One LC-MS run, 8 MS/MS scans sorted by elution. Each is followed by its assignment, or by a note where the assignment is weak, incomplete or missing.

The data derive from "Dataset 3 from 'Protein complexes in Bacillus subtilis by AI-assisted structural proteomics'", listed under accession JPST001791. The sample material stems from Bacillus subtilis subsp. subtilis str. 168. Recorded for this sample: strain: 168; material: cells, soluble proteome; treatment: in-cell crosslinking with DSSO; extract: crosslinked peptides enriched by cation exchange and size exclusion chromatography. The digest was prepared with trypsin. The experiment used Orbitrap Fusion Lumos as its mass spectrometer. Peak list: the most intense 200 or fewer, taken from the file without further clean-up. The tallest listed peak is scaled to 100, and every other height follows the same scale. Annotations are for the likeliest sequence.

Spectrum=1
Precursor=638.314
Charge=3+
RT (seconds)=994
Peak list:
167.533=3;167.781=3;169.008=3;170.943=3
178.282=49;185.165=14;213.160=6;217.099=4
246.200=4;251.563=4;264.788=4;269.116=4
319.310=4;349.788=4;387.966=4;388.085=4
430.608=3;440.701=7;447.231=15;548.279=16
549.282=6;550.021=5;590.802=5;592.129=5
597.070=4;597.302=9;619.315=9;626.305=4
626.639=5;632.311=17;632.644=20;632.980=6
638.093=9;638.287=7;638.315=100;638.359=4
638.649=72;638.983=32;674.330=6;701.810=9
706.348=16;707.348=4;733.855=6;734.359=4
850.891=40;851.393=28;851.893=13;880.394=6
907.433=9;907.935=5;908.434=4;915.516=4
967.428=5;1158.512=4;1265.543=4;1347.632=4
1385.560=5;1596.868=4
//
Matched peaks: a2 185.17, b2 213.16, y8++ 440.70, y4 447.23, y5 548.28, y5 M+1 549.28, y6 619.32, precursor-H2O+++ 632.31, precursor-H2O+++ M+1 632.64, precursor-H2O+++ M+2 632.98, precursor+++ 638.32, precursor+++ M+1 638.65, precursor+++ M+2 638.98, b14-H2O++ 674.33, y14++ 701.81, y7 706.35, y7 M+1 707.35, b15++ 733.86, b15++ M+1 734.36, y17++ 850.89, y17++ M+1 851.39, y17++ M+2 851.89, y8 880.39, y18++ 907.43, y18++ M+1 907.94, y18++ M+2 908.43, y9 967.43, y13 1265.54
Assignment: VLGQLHGGPSSC[+71.0371]SATGTNR (90%)
Protein: Protease 1 (P15636)

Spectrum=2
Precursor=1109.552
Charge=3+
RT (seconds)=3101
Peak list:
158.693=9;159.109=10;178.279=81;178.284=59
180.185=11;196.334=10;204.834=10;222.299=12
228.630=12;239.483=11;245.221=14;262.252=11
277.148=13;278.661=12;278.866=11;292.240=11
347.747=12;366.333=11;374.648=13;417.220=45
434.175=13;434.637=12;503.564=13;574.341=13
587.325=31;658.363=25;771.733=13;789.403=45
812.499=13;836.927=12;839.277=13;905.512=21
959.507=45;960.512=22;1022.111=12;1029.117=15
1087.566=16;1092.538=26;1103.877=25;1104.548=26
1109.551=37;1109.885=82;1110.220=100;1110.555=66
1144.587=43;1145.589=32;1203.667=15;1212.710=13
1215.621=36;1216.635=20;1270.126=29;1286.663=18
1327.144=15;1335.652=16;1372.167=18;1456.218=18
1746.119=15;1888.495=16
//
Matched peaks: y4 417.22, y6 587.33, y7 658.36, y8 789.40, b8 905.51, y10 959.51, y10 M+1 960.51, y11 1087.57, precursor-NH3+++ 1103.88, precursor+++ 1109.55, precursor+++ M+1 1109.89, precursor+++ M+2 1110.22, precursor+++ M+3 1110.56, y12 1144.59, y12 M+1 1145.59, b11 1203.67, y13 1215.62, y13 M+1 1216.64, y14 1286.66
Assignment: KITNLYTAGQINGTSGYEEAAGQGIMAGINAGR (90%)
Protein: tRNA uridine 5-carboxymethylaminomethyl modification enzyme MnmG (mnmG, P25812) | Order not fixed by the main ion series: K1-A8, G9-I11, N12-E19, G24-I25, G28-I29, N30-R33

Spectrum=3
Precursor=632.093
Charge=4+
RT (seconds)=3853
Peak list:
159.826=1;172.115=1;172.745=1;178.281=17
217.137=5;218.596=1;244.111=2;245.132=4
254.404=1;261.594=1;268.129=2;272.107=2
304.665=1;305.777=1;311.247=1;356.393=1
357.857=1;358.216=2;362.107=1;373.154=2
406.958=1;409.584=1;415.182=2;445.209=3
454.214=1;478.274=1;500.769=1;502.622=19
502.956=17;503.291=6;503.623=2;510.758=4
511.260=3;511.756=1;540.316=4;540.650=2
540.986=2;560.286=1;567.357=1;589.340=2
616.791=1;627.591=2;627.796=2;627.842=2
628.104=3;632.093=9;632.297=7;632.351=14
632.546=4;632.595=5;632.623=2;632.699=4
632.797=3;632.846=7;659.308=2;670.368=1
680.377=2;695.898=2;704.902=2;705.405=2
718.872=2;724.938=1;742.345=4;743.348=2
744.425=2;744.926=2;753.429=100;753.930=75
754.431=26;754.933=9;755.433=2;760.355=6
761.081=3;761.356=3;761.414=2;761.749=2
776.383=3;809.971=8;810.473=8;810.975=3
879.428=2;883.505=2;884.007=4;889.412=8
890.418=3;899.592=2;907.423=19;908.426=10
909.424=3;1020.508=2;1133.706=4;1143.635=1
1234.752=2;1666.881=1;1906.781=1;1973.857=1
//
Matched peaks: a2 217.14, internal-PC[+71.0371]-CO 244.11, b2 245.13, internal-PC[+71.0371] 272.11, b3 358.22, internal-PC[+71.0371]T 373.15, internal-LGED 415.18, y13+++ 502.62, y13+++ M+1 502.96, y13+++ M+2 503.29, y13+++ M+3 503.62, y14+++ 540.32, y14+++ M+1 540.65, y14+++ M+2 540.99, y10++ 567.36, y15+++ 589.34, precursor-H2O++++ 627.59, precursor-NH3++++ 627.84, precursor++++ 632.09, b6 659.31, y12-H2O++ 695.90, y12++ 704.90, y12++ M+1 705.41, b7-H2O 742.35, b7-H2O M+1 743.35, y13-H2O++ 744.43, y13-H2O++ M+1 744.93, y13++ 753.43, y13++ M+1 753.93, y13++ M+2 754.43, y13++ M+3 754.93, b7 760.36, y20+++ 761.08, b7 M+1 761.36, y20+++ M+1 761.41, y20+++ M+2 761.75, y14++ 809.97, y14++ M+1 810.47, y14++ M+2 810.98, a8 879.43, y15++ 883.51, b8-H2O 889.41, b8-H2O M+1 890.42, y8 899.59, b8 907.42, b8 M+1 908.43, b8 M+2 909.42, b9 1020.51, y10 1133.71, y11 1234.75
Assignment: MLLGEDTFLPC[+71.0371]TPHGIVELLKK (90%)
Protein: Bifunctional protein FolD (folD, P54382)

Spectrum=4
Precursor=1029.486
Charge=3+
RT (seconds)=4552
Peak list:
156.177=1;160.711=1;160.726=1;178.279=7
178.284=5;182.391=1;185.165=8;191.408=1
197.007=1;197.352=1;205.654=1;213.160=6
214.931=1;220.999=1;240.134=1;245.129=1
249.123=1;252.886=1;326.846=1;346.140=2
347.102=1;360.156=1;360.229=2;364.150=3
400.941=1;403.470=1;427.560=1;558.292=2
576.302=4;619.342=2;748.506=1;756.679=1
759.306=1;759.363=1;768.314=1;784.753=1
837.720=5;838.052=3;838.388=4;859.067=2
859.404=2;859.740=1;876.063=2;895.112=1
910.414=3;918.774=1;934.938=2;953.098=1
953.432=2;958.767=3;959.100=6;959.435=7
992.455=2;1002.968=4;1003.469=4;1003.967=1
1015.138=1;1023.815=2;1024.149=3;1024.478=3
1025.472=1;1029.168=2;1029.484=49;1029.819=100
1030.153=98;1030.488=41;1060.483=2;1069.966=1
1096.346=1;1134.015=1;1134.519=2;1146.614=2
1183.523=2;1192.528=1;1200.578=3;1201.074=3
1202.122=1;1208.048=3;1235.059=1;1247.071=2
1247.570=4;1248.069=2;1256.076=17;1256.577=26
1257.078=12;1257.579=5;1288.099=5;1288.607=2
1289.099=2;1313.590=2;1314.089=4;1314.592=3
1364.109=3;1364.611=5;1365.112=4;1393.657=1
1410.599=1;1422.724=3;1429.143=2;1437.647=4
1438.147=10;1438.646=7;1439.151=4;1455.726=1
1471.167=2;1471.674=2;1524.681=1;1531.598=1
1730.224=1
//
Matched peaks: a2 185.17, b2 213.16, internal-FTD-H2O 346.14, internal-DPF 360.16, b3 360.23, internal-FTD 364.15, b5-H2O 558.29, b5 576.30, y5 619.34, internal-PFFDHD 759.31, y23+++ 958.77, y23+++ M+1 959.10, y23+++ M+2 959.44, y16++ 1002.97, y16++ M+1 1003.47, y16++ M+2 1003.97, precursor-NH3+++ 1023.82, precursor-NH3+++ M+1 1024.15, precursor-NH3+++ M+2 1024.48, precursor+++ 1029.48, precursor+++ M+1 1029.82, precursor+++ M+2 1030.15, precursor+++ M+3 1030.49, y17++ 1060.48, y18++ 1134.02, y18++ M+1 1134.52, y9 1146.61, y20-H2O++ 1247.07, y20-NH3++ 1247.57, y20-NH3++ M+1 1248.07, y20++ 1256.08, y20++ M+1 1256.58, y20++ M+2 1257.08, y20++ M+3 1257.58, y21++ 1313.59, y21++ M+1 1314.09, y21++ M+2 1314.59, y22++ 1364.11, y22++ M+1 1364.61, y22++ M+2 1365.11, y11 1422.72, y23-NH3++ 1429.14, y23++ 1437.65, y23++ M+1 1438.15, y23++ M+2 1438.65, y23++ M+3 1439.15
Assignment: LVFTDPFFDHDTNDFEEELRPFVEK (90%)
Protein: Methylthioribose kinase (mtnK, O31663) | Order not fixed by the main ion series: L1-V2, P6-F7, H10-D14, F15-E16, E17-R20, P21-K25

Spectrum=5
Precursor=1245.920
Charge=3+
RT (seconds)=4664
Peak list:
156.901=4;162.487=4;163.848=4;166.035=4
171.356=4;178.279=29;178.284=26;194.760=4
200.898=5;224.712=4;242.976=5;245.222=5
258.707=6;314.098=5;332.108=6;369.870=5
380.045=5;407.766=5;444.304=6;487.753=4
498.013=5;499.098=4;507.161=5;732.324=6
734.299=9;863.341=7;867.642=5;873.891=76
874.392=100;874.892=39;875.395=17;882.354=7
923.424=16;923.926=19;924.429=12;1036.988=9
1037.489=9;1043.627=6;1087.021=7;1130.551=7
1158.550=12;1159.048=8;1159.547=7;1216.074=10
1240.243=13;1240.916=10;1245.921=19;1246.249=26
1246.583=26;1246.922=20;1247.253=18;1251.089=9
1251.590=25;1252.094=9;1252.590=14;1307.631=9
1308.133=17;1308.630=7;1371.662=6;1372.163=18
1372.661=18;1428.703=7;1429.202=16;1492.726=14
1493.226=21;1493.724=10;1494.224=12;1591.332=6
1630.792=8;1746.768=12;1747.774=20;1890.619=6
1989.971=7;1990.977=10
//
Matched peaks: b3-H2O 314.10, b3 332.11, y12++ 732.32, b7-H2O 734.30, b8-H2O 863.34, y14++ 873.89, y14++ M+1 874.39, y14++ M+2 874.89, y14++ M+3 875.40, y15++ 923.42, y15++ M+1 923.93, y15++ M+2 924.43, y17++ 1036.99, y17++ M+1 1037.49, y20++ 1158.55, y20++ M+1 1159.05, y20++ M+2 1159.55, precursor-NH3+++ 1240.24, precursor+++ 1245.92, precursor+++ M+1 1246.25, precursor+++ M+2 1246.58, precursor+++ M+3 1246.92, y22++ 1251.09, y22++ M+1 1251.59, y22++ M+2 1252.09, y22++ M+3 1252.59, y23++ 1307.63, y23++ M+1 1308.13, y23++ M+2 1308.63, y24++ 1371.66, y24++ M+1 1372.16, y24++ M+2 1372.66, y26++ 1492.73, y26++ M+1 1493.23, y26++ M+2 1493.72, y26++ M+3 1494.22, y14 1746.77, y14 M+1 1747.77, b19 1989.97, b19 M+1 1990.98
Assignment: DTDFSSVELQIANGSVNIVPWEDDDIRAEC[+71.0371]QAK (90%)
Protein: Uncharacterized protein YvlB (yvlB, O34628)

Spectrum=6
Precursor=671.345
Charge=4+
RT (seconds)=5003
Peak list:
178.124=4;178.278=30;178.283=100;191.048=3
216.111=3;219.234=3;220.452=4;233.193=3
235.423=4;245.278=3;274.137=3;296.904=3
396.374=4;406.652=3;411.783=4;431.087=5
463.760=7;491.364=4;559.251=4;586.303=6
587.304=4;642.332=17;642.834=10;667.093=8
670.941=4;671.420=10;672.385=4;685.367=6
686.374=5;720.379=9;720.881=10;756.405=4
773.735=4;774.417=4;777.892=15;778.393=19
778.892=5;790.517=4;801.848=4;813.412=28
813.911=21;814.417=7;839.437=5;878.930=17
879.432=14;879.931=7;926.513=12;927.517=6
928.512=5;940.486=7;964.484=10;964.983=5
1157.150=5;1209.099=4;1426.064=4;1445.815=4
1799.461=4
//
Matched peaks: b6 586.30, b6 M+1 587.30, y11++ 642.33, y11++ M+1 642.83, precursor-NH3++++ 667.09, b7 685.37, b7 M+1 686.37, y13++ 720.38, y13++ M+1 720.88, b8 756.41, y14++ 777.89, y14++ M+1 778.39, y14++ M+2 778.89, y15++ 813.41, y15++ M+1 813.91, y15++ M+2 814.42, y7 839.44, y16++ 878.93, y16++ M+1 879.43, y16++ M+2 879.93, b10 926.51, b10 M+1 927.52, b10 M+2 928.51, y8 940.49
Assignment: AGAC[+71.0371]LVVAGLMADGVTEITGLEHIDR (90%)
Protein: UDP-N-acetylglucosamine 1-carboxyvinyltransferase 2 (murAB, P19670)

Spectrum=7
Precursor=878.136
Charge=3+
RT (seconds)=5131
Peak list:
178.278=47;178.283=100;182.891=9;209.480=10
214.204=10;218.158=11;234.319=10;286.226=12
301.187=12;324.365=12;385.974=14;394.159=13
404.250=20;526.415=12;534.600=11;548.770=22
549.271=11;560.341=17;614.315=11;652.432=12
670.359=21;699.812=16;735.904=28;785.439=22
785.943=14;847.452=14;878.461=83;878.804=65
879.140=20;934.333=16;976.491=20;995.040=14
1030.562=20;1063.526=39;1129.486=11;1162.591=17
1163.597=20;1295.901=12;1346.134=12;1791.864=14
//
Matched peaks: y4 404.25, y6 560.34, y9 847.45, y10 976.49, y11 1063.53, y12 1162.59, y12 M+1 1163.60
Assignment: AAVGISEVTDSLTIIVSEETGGVSVAK (60%)

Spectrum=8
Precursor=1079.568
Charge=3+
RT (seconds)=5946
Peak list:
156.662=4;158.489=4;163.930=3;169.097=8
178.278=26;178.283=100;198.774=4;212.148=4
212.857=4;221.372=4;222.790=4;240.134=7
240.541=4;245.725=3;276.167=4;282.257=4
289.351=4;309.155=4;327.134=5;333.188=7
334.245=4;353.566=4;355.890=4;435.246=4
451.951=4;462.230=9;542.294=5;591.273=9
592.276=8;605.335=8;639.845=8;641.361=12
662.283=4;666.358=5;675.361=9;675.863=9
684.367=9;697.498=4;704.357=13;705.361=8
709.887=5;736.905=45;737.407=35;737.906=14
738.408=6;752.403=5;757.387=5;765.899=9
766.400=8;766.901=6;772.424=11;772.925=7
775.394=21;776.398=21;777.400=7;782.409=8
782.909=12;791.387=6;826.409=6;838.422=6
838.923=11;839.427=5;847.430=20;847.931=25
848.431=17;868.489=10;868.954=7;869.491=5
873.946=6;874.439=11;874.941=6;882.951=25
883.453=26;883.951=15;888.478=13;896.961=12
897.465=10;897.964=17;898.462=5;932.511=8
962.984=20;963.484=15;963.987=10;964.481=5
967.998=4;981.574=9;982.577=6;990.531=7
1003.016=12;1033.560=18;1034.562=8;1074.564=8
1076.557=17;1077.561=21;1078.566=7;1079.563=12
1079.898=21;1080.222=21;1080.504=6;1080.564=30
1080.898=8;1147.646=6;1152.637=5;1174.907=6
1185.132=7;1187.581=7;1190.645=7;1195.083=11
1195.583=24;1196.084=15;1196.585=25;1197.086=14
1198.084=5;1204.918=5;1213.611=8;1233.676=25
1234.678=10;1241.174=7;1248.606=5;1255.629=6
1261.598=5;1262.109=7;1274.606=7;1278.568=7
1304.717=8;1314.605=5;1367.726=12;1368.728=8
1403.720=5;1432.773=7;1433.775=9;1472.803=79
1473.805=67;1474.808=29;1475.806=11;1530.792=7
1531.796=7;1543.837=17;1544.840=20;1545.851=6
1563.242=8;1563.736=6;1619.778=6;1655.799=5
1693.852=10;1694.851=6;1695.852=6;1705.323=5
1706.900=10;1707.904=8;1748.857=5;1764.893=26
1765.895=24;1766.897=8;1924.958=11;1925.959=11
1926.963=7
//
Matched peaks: b2-NH3 169.10, internal-APA 240.13, internal-YY 327.13, b6 542.29, b13++ 605.34, b14-H2O++ 639.85, b7 641.36, b15-H2O++ 675.36, b15-H2O++ M+1 675.86, b15++ 684.37, y14++ 736.91, y14++ M+1 737.41, y14++ M+2 737.91, y14++ M+3 738.41, b16-NH3++ 757.39, b16++ 765.90, b16++ M+1 766.40, b16++ M+2 766.90, y15++ 772.42, y15++ M+1 772.93, b17-H2O++ 838.42, b17-NH3++ 838.92, b17-NH3++ M+1 839.43, b17++ 847.43, b17++ M+1 847.93, b17++ M+2 848.43, b9 868.49, b9 M+1 869.49, b18-H2O++ 873.95, b18-NH3++ 874.44, b18-NH3++ M+1 874.94, b18++ 882.95, b18++ M+1 883.45, b18++ M+2 883.95, y8 932.51, b10 981.57, b10 M+1 982.58, y9 1033.56, y9 M+1 1034.56, precursor+++ 1079.56, precursor+++ M+1 1079.90, b12 1152.64, y11 1233.68, y11 M+1 1234.68, y12 1304.72, b15 1367.73, b15 M+1 1368.73, y14 1472.80, y14 M+1 1473.81, y14 M+2 1474.81, y14 M+3 1475.81, b16 1530.79, b16 M+1 1531.80, y15 1543.84, y15 M+1 1544.84, y15 M+2 1545.85, b17 1693.85, b17 M+1 1694.85, b17 M+2 1695.85, y16 1706.90, y16 M+1 1707.90, b18 1764.89, b18 M+1 1765.90, b18 M+2 1766.90
Assignment: KGGGEIVNLLGNGSAYYAPAASLTEMVEAILK (90%)
Protein: Malate dehydrogenase (mdh, P49814) | Order not fixed by the main ion series: K1-I6, N8-L9, G11-N12, S14-A15, P19-A20, S22-L23, E25-K32